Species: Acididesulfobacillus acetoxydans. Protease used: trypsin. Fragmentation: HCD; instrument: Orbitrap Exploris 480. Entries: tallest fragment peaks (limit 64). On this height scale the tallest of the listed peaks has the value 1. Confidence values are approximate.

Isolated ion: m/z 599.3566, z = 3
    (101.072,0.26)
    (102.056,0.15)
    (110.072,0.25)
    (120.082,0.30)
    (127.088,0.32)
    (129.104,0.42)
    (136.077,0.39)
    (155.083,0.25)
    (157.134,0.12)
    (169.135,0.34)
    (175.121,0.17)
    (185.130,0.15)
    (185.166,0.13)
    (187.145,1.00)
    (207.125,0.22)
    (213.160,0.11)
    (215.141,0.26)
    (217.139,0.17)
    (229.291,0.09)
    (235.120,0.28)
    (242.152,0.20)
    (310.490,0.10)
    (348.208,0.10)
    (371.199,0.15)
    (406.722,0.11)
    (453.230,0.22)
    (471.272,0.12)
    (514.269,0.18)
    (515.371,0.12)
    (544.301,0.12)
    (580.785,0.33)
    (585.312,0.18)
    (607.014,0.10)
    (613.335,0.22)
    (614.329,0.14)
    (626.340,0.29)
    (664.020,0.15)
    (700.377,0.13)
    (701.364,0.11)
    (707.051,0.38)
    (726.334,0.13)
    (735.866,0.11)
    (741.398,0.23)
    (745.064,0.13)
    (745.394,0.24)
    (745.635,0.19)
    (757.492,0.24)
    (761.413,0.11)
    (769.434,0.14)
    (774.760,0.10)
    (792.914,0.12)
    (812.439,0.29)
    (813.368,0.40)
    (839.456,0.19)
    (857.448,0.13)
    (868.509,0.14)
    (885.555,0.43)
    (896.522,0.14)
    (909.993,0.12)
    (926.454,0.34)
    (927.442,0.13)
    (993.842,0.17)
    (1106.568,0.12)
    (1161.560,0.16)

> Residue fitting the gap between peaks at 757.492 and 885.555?
The gap equals 128.063 and corresponds to glutamine (Q), which has a residue mass of 128.059.

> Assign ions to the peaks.
m/z 515.371: y4
m/z 757.492: y6 +EL
m/z 885.555: y7 +Q
m/z 514.269: b4
m/z 613.335: b5 +V
m/z 741.398: b6 +Q
m/z 371.199: b6^2
m/z 812.439: b7 +A
m/z 406.722: b7^2
m/z 129.104: y1-H2O
m/z 868.509: y7-NH3
m/z 101.072: immonium Q
m/z 102.056: immonium E

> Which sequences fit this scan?
RDELVQAVQELVRIK
Confidence: high

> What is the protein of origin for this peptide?
Beta-Ala-Xaa dipeptidase (DEACI_2857, A0A8S0WPU6), residues 11 to 25.